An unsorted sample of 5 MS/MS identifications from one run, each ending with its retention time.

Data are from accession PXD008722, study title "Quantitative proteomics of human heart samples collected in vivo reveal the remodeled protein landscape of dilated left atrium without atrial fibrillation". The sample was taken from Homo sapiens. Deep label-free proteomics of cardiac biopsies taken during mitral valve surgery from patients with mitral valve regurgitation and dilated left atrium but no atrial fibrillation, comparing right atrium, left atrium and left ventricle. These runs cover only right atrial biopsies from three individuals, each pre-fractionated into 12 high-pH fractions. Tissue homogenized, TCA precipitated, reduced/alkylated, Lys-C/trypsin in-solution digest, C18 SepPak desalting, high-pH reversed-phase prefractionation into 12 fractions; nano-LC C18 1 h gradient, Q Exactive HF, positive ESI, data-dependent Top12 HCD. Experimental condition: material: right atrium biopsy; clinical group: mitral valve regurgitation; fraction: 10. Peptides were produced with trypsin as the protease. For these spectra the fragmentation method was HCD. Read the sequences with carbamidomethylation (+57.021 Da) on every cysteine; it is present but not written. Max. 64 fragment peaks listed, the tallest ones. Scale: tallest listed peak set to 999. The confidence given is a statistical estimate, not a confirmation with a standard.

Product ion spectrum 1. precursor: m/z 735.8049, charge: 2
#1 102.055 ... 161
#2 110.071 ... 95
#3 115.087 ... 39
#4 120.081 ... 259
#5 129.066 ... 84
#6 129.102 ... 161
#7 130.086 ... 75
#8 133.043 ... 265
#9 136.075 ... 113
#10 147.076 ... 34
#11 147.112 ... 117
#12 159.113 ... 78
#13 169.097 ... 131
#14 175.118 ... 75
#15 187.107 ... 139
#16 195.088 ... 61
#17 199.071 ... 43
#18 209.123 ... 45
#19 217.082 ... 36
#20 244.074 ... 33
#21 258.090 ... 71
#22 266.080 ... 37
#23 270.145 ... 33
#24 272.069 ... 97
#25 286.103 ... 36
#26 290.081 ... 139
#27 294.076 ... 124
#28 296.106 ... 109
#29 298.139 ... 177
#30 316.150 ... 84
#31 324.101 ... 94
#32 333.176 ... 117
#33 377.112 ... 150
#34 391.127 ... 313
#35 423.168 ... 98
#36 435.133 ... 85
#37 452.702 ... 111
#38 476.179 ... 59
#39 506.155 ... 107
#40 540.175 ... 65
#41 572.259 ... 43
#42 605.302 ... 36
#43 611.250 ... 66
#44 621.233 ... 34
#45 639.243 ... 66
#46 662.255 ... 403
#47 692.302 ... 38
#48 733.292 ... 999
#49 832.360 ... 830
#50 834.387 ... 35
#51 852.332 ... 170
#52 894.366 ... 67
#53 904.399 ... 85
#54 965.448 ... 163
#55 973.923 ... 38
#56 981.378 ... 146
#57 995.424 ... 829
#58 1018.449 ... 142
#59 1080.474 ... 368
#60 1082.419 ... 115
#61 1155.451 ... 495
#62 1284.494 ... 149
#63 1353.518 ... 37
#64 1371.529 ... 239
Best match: VSECYVARDPCD - confident, 99%
Interpreted peaks: 294.08 (y2), 391.13 (y3), 506.16 (y4), 662.26 (y5), 733.29 (y6), 832.36 (y7), 995.42 (y8), 1155.45 (y9), 1284.49 (y10), 1371.53 (y11), 187.11 (b2), 316.15 (b3), 476.18 (b4), 639.24 (b5), 965.45 (b8), 1080.47 (b9), 1353.52 (y11-H2O), 169.10 (b2-H2O), 298.14 (b3-H2O), 621.23 (b5-H2O), 159.11 (a2), 611.25 (a5), 199.07 (int SE-H2O), 217.08 (int SE), 258.09 (int PC), 272.07 (int EC-H2O), 290.08 (int EC), 296.11 (int CY-CO), 324.10 (int CY), 377.11 (int SEC), 423.17 (int CYV), 540.18 (int SECY), 102.06 (imm(E)), 133.04 (imm(C(cam))), 136.08 (imm(Y))
Recorded at 22.8 min

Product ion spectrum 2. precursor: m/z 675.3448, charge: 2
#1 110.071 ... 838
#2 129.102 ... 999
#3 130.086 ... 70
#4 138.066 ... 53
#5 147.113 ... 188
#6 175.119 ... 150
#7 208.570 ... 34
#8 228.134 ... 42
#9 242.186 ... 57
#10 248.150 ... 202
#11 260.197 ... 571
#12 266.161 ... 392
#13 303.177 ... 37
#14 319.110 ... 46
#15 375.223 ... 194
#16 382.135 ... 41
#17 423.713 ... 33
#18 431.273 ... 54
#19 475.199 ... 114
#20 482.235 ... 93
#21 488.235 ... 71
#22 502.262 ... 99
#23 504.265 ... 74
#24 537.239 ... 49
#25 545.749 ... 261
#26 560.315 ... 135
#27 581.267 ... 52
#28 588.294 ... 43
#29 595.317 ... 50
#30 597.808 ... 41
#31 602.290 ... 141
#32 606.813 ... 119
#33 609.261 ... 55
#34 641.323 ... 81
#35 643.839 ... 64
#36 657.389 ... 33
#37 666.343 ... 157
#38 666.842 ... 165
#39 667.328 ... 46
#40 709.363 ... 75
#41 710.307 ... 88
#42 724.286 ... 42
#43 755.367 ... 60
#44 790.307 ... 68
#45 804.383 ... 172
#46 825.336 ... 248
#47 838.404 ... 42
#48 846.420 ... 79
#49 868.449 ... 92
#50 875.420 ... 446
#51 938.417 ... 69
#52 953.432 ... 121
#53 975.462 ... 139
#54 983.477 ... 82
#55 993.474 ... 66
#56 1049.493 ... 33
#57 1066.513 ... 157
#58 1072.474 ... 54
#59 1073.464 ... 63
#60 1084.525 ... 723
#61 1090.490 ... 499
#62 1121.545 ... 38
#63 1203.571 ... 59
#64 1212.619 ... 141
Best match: HKTDLNHEN[Deamidated]LK - confident, 99%
Interpreted peaks: 147.11 (y1), 260.20 (y2), 375.22 (y3), 504.27 (y4), 641.32 (y5), 755.37 (y6), 868.45 (y7), 983.48 (y8), 1084.53 (y9), 1212.62 (y10), 606.81 (y10 2+), 266.16 (b2), 482.24 (b4), 595.32 (b5), 709.36 (b6), 846.42 (b7), 423.71 (b7 2+), 975.46 (b8), 488.24 (b8 2+), 1090.49 (b9), 545.75 (b9 2+), 1203.57 (b10), 602.29 (b10 2+), 129.10 (y1-H2O), 130.09 (y1-NH3), 242.19 (y2-H2O), 1066.51 (y9-H2O), 597.81 (y10-H2O 2+), 248.15 (b2-H2O), 1072.47 (b9-H2O), 1073.46 (b9-NH3), 537.24 (b9-NH3 2+), 666.34 (prec-H2O 2+), 228.13 (int LN), 382.14 (int HEN[Deamidated]), 110.07 (imm(H)), 666.84 (prec-H2O 2+ 13C)
Recorded at 7.3 min

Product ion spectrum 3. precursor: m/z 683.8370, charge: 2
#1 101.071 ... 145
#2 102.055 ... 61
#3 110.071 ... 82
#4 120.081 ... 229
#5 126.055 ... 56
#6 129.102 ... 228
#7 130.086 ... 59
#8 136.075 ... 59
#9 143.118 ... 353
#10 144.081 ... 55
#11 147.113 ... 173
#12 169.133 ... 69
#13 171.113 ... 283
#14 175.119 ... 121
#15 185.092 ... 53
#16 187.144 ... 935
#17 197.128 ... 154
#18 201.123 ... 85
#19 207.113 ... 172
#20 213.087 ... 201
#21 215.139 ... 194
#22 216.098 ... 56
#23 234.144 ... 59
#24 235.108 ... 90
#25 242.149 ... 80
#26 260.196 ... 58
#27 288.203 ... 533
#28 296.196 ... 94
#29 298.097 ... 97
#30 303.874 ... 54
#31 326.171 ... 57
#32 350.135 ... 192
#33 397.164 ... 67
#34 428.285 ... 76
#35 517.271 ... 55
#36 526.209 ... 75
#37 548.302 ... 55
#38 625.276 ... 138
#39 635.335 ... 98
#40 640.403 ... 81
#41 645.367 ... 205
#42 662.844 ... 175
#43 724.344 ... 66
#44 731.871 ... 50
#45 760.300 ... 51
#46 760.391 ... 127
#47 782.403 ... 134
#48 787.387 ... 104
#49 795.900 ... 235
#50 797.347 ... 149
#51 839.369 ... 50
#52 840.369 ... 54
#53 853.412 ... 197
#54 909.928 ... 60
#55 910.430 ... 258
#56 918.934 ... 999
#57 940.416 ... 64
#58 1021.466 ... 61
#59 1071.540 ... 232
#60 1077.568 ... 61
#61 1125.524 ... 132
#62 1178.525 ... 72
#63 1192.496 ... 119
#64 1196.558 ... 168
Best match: AVASQLDCN[Deamidated]FLK - probable, 95%
Interpreted peaks: 147.11 (y1), 260.20 (y2), 797.35 (y6), 910.43 (y7), 1125.52 (y9), 1196.56 (y10), 171.11 (b2), 242.15 (b3), 129.10 (y1-H2O), 130.09 (y1-NH3), 1021.47 (y8-NH3), 143.12 (a2), 101.07 (imm(Q)), 120.08 (imm(F))
Recorded at 44.4 min

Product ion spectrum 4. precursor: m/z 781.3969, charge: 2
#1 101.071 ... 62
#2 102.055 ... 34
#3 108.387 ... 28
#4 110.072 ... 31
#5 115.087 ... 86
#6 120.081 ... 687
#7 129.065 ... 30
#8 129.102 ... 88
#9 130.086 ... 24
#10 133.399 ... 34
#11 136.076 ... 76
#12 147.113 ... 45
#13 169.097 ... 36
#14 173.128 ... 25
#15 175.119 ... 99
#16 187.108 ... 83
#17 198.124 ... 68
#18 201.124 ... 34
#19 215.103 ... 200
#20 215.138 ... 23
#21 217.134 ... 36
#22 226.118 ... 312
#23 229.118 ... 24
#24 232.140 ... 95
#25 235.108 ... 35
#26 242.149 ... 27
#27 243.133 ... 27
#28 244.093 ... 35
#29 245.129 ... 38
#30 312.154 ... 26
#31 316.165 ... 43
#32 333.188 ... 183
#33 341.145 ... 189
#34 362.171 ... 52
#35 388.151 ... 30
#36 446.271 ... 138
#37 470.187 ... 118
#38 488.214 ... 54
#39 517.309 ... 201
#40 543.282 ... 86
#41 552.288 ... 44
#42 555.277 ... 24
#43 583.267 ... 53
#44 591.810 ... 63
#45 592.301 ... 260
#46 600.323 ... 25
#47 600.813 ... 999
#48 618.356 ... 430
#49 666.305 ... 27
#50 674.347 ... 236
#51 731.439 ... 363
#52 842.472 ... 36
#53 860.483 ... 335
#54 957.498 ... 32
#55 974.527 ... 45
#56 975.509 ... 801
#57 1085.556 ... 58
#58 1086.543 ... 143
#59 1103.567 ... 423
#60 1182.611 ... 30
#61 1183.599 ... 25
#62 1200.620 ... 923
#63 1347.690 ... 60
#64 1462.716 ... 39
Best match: VDFPQDQ[Deamidated]LTALTGR - confident, 99%
Interpreted peaks: 175.12 (y1), 232.14 (y2), 333.19 (y3), 446.27 (y4), 517.31 (y5), 618.36 (y6), 731.44 (y7), 860.48 (y8), 975.51 (y9), 1103.57 (y10), 552.29 (y10 2+), 1200.62 (y11), 600.81 (y11 2+), 1347.69 (y12), 674.35 (y12 2+), 1462.72 (y13), 215.10 (b2), 362.17 (b3), 316.17 (y3-NH3), 842.47 (y8-H2O), 957.50 (y9-H2O), 1085.56 (y10-H2O), 1086.54 (y10-NH3), 543.28 (y10-H2O 2+), 1182.61 (y11-H2O), 1183.60 (y11-NH3), 591.81 (y11-H2O 2+), 592.30 (y11-NH3 2+), 187.11 (a2), 198.12 (int PQ-CO), 215.14 (int LT), 217.13 (int FP-CO), 226.12 (int PQ), 243.13 (int Q[Deamidated]L), 244.09 (int QD), 245.13 (int FP), 341.15 (int PQD), 470.19 (int PQDQ[Deamidated]), 488.21 (int DFPQ), 101.07 (imm(Q)), 120.08 (imm(F))
Recorded at 53.5 min

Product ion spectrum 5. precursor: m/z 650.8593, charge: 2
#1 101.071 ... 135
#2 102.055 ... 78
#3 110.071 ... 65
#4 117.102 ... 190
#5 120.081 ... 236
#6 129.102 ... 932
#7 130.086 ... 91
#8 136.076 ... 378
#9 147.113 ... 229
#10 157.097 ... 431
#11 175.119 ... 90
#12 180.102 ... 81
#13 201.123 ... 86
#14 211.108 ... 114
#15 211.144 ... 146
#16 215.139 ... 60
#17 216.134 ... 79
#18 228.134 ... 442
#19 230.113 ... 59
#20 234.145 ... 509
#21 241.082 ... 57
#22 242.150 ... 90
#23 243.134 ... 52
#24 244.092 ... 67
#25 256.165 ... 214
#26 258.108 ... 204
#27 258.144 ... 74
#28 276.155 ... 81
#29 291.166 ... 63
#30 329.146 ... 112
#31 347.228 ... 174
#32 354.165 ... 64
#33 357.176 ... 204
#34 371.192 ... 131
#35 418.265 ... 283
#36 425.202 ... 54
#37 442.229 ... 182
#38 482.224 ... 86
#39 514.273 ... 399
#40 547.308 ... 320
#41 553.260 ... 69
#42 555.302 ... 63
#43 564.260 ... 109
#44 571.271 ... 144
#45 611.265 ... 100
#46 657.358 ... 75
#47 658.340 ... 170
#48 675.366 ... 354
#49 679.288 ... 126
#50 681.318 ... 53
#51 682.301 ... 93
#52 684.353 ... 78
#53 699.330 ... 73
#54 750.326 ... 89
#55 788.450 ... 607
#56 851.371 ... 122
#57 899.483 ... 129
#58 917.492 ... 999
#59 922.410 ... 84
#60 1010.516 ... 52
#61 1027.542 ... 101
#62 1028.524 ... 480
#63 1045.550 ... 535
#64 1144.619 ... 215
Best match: GVVQELQQ[Deamidated]AISK - confident, 99%
Interpreted peaks: 147.11 (y1), 234.15 (y2), 347.23 (y3), 418.27 (y4), 547.31 (y5), 675.37 (y6), 788.45 (y7), 917.49 (y8), 1045.55 (y9), 1144.62 (y10), 157.10 (b2), 256.17 (b3), 130.09 (y1-NH3), 216.13 (y2-H2O), 657.36 (y6-H2O), 658.34 (y6-NH3), 899.48 (y8-H2O), 1027.54 (y9-H2O), 1028.52 (y9-NH3), 514.27 (y9-H2O 2+), 129.10 (a2), 201.12 (int IS), 215.14 (int EL-CO), 228.13 (int VQ), 230.11 (int QE-CO), 242.15 (int LQ), 243.13 (int EL), 258.11 (int QE), 329.15 (int QQ[Deamidated]A), 357.18 (int VQE), 371.19 (int QEL), 442.23 (int LQQ[Deamidated]A), 101.07 (imm(Q)), 102.06 (imm(E))
Recorded at 52.9 min